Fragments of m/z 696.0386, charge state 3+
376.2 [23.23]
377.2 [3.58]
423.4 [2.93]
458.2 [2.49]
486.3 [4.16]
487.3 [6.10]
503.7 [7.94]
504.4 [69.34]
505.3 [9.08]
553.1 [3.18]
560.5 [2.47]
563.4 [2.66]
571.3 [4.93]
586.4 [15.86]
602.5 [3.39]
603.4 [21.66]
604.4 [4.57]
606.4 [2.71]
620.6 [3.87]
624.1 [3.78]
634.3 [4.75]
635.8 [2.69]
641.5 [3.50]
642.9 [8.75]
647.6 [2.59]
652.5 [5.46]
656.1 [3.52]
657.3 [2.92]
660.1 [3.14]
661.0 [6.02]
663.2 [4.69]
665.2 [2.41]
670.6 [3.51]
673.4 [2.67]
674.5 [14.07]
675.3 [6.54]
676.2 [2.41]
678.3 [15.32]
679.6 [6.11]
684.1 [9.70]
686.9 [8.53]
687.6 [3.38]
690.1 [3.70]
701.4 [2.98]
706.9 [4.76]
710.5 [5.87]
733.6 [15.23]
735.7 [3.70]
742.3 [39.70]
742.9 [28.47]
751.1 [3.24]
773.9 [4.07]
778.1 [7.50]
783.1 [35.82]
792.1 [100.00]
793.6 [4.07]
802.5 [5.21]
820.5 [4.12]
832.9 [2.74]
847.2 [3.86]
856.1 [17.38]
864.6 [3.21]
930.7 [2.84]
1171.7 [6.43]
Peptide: HATIYPTEEELQAVQK[TMT6plex] [99%]
Theoretical neutral mass: 2085.0945 Da
Matched intensity: 66%
Backbone bonds with an ion: 8 of 15
Source protein: Zinc finger RNA-binding protein (ZFR, Q96KR1)
Protein positions: 731-746
Species: Homo sapiens
Observed mass: 2085.094 Da
Labelled peaks: [(376.2, "y(1)"), (377.2, "y(1) isotope"), (423.4, "b(4)"), (486.3, "y(2)-H2O"), (487.3, "y(2)-NH3"), (504.4, "y(2)"), (505.3, "y(2) isotope"), (586.4, "b(5) or b(10)(2+)"), (603.4, "y(3)"), (604.4, "y(3) isotope"), (642.9, "b(11)(2+) or y(9)-H2O(2+)"), (674.5, "y(4)"), (706.9, "b(12)(2+)"), (733.6, "b(13)-H2O(2+)"), (742.3, "b(13)(2+)"), (751.1, "y(11)(2+)"), (783.1, "b(14)-H2O(2+)"), (792.1, "b(14)(2+)"), (802.5, "y(5)"), (856.1, "b(15)(2+)"), (1171.7, "b(10)")]

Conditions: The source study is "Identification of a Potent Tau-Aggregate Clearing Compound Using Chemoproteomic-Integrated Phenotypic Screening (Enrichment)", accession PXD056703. The sample was obtained from Homo sapiens. Chemoproteomic target identification for a tau-aggregate clearing compound: SH-SY5Y cells were treated with photoaffinity/alkyne probe compounds with or without excess competitor compound, and probe-labelled proteins were enriched and quantified by TMT multiplexing. The study aims to find the protein targets (e.g. ER thioredoxin-domain proteins) that mediate tau aggregate clearance. Conditions of this sample: strain: SH-SY5Y; material: cell lysate; extract: streptavidin enrichment of probe-labelled proteins. Protease used: trypsin. Which instrument and fragmentation? Orbitrap Fusion Lumos and CID. Low-resolution MS/MS; allow 0.5 m/z on fragment masses.